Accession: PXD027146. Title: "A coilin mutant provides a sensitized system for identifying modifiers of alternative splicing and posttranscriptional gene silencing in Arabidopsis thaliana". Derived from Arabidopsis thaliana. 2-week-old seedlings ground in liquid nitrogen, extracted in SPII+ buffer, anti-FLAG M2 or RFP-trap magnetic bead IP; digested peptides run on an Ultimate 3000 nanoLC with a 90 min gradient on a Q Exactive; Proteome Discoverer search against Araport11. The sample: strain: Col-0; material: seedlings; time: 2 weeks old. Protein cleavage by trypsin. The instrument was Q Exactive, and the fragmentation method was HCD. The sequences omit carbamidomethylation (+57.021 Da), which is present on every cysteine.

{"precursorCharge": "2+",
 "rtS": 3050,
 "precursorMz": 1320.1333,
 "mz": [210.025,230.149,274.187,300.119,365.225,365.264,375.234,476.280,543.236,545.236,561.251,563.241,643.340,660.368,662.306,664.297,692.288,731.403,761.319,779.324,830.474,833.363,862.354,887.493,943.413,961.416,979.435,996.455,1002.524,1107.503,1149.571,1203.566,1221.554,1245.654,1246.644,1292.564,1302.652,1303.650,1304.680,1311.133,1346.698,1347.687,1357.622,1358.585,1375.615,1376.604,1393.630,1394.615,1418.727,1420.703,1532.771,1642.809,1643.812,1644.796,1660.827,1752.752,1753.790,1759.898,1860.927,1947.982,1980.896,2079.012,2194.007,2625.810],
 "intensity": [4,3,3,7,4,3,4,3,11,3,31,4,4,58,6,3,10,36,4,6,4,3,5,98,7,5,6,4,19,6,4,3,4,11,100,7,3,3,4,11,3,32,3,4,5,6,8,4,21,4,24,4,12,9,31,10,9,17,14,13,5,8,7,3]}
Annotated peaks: -
ID: unknown